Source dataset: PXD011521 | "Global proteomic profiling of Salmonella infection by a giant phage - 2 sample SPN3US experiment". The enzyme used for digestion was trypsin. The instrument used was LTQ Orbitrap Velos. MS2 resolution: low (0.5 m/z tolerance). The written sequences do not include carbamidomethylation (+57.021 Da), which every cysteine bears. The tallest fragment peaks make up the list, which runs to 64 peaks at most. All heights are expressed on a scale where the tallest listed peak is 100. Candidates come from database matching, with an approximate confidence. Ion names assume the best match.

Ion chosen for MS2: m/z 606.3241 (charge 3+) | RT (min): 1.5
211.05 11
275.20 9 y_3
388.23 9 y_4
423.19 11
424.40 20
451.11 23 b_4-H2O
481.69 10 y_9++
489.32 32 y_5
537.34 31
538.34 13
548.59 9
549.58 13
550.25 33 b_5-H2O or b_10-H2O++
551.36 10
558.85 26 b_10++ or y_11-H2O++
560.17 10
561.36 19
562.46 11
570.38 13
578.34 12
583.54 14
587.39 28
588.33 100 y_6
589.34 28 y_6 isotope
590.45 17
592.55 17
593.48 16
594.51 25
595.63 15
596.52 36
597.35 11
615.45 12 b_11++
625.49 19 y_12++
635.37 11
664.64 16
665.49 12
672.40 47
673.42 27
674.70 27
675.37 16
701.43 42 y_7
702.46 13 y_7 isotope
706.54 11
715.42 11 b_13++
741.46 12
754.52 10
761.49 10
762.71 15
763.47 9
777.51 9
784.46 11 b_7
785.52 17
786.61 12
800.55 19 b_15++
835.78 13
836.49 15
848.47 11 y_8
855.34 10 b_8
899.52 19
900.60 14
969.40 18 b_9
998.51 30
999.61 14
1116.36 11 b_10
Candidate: EPEIVDTANFLVTLGAK [high]
Elemental formula: C82H133N19O27
Precursor error: -6.2 ppm
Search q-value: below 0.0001
Stretches of unproven order: E1-V5, D6-T7, A16-K17